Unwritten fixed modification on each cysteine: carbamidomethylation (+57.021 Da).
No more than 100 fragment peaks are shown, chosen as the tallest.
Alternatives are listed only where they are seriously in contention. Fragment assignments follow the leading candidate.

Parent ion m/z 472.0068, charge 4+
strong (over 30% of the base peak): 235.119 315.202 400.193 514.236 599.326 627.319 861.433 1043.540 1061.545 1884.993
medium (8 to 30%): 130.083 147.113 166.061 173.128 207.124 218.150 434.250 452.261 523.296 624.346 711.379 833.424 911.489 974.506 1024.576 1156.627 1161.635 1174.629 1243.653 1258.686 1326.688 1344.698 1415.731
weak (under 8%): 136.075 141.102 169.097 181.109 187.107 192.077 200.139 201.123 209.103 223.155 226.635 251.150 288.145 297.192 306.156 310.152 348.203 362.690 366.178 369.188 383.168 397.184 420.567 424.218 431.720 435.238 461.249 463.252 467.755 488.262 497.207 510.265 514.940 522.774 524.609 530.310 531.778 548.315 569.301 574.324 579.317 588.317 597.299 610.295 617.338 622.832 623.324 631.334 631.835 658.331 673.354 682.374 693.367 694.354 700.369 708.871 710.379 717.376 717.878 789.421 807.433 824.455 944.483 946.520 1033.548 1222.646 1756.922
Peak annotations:
147.11,y1 +K
218.15,y2 +A
315.20,y3 +P
452.26,y4 +H
226.64,y4(2+)
523.30,y5 +A
624.35,y6 +T
711.38,y7 +S
824.46,y8 +L
911.49,y9 +S
1024.58,y10 +I
1161.64,y11 +H
1258.69,y12 +P
400.19,b4
514.24,b5 +N
627.32,b6 +I
362.69,b7(2+) +P
861.43,b8 +H
974.51,b9 +I
1061.55,b10 +S
1174.63,b11 +L
631.33,b12(2+) +S
717.38,b14(2+) +TA
200.14,y2-18
201.12,y2-17
297.19,y3-18
434.25,y4-18
435.24,y4-17
693.37,y7-18
694.35,y7-17
807.43,y8-17
383.17,b4-17
497.21,b5-17
610.30,b6-17
1043.54,b10-18
1156.63,b11-18
1243.65,b12-18
1344.70,b13-18
1415.73,b14-18
599.33,a6
946.52,a9
1033.55,a10
1884.99,p
141.10,int. PA-28
169.10,int. PA
181.11,int. AH-28
207.12,int. PH-28
209.10,int. AH
223.16,int. HI-28
235.12,int. PH
251.15,int. HI
306.16,int. AHP
310.15,int. TAH
348.20,int. IPH
397.18,int. STAH
548.32,int. PHISL
Suggested sequence: RAGDNIPHISLSTAHPAK
Confidence in the match: 99%
Mods: none
Elemental formula: C81H133N27O25
Theoretical neutral mass: 1883.9966 Da
Precursor mass error: +0.8 ppm
Share of listed intensity explained: 84%
Bonds covered: 14 of 17
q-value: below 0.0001
From protein: Threonine synthase (SMACR_08873, A0A8S8ZFR0)
Location: 472-489
Protein's organism: Sordaria macrospora
Measured neutral mass: 1883.998 Da
Order not shown by the fragments: R1-D4

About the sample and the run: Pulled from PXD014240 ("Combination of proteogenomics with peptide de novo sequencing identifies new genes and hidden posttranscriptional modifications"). Source species: Sordaria macrospora. Experimental condition: strain: R19027 (wild type); genotype: wild type; genome: PRJNA391581; material: mycelium; time: 7 days; medium: BMM liquid medium; method: trypsin digestion, pH 8. Enzyme: trypsin.